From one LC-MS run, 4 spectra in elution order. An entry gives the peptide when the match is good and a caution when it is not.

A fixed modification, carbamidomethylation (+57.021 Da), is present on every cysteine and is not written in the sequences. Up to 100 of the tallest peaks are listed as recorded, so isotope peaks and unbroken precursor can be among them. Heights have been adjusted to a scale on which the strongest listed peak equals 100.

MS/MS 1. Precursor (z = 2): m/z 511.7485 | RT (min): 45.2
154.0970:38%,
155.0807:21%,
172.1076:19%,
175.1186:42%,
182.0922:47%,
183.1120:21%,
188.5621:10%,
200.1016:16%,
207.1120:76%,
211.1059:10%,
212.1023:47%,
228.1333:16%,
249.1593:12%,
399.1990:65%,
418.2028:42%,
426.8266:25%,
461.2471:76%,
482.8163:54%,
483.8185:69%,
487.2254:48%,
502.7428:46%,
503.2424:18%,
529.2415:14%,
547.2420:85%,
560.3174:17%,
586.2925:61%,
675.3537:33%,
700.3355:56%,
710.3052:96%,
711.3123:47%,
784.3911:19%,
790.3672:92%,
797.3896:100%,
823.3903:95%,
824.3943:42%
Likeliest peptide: no confident match

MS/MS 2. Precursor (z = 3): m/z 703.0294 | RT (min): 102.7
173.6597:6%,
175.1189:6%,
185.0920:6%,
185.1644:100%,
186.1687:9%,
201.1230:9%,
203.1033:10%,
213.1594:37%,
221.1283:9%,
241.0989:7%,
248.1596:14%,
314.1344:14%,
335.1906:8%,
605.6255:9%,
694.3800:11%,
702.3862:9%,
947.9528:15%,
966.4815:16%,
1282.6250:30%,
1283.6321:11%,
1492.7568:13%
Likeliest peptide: IVTTEAPIHSSNVM(+15.99)LYSTK, probability 30%; or IVTTEAPIH(+15.99)SSNVMLYSTK, probability 5%; or other, probability 65%
Same sequence; the site is what is uncertain.
Interpreted peaks (best match): 248.1596 is y2, 335.1906 is y3, 1282.6250 is y11, 1492.7568 is y13, 947.9528 is y17++, 213.1594 is b2, 694.3800 is b7-H2O, 185.1644 is a2, 185.0920 is int. TT-H2O, 201.1230 is int. VT, 203.1033 is int. TT, 186.1687 is a2 isotope, 1283.6321 is y11 isotope

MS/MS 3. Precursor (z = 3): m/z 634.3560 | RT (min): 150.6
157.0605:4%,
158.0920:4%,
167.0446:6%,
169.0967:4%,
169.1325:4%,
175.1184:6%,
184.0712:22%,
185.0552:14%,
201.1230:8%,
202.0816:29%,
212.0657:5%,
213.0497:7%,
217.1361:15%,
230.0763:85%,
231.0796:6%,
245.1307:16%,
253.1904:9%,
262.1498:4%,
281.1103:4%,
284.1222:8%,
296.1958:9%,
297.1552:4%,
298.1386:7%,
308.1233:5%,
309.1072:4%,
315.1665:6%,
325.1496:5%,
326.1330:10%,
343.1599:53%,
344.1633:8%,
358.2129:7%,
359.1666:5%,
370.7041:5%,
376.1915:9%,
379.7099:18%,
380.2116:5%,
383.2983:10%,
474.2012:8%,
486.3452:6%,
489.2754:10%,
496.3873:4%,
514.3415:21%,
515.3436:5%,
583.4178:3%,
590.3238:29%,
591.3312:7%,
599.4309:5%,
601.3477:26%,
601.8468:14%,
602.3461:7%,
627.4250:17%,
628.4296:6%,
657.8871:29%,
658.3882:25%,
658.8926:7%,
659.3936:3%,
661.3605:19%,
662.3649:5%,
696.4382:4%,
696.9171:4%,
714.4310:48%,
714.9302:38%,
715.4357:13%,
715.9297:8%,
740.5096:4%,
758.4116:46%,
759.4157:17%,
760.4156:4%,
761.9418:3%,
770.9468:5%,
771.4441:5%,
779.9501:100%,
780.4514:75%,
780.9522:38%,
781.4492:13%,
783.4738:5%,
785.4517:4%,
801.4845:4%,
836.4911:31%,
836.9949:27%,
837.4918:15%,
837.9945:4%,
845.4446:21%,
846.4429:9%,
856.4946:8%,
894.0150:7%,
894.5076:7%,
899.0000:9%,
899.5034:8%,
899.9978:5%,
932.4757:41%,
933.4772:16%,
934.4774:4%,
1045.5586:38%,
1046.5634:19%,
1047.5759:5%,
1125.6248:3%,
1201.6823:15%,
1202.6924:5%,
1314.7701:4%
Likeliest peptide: not identified

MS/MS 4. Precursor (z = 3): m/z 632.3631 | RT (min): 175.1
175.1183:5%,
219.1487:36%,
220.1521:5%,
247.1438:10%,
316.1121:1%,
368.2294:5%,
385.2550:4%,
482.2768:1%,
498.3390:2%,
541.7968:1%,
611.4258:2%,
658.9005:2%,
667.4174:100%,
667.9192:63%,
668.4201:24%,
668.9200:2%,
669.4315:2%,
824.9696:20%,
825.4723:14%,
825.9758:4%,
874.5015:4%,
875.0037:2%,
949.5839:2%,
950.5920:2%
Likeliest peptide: FVAEDPR(+14.02)VEQVLLPLR, probability 30%; or FVAEDPRVE(+14.02)QVLLPLR, probability 5%; or other, probability 65%
Same sequence; the site is what is uncertain.
Interpreted peaks (best match): 175.1183 is y1, 385.2550 is y3, 498.3390 is y4, 611.4258 is y5, 667.4174 is y11++, 824.9696 is y14++, 874.5015 is y15++, 247.1438 is b2, 368.2294 is y3-NH3, 949.5839 is y8-H2O, 658.9005 is y11-NH3++, 219.1487 is a2, 316.1121 is int. AED, 220.1521 is a2 isotope, 667.9192 is y11++ isotope, 668.4201 is y11++ 2nd isotope, 668.9200 is y11++ 3rd isotope, 825.4723 is y14++ isotope, 825.9758 is y14++ 2nd isotope, 875.0037 is y15++ isotope, 950.5920 is y8-H2O isotope

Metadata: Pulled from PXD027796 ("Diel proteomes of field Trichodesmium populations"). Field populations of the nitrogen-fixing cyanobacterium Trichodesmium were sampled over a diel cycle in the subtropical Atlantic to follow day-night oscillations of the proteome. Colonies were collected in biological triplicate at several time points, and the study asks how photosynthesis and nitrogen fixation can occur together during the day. Conditions of this sample: organism: Trichodesmium; material: colonies of mixed morphology; setting: open ocean surface, subtropical Atlantic; extract: SDS protein extract, tryptic digest. Protein digestion was performed with trypsin. Instrument | Q Exactive HF.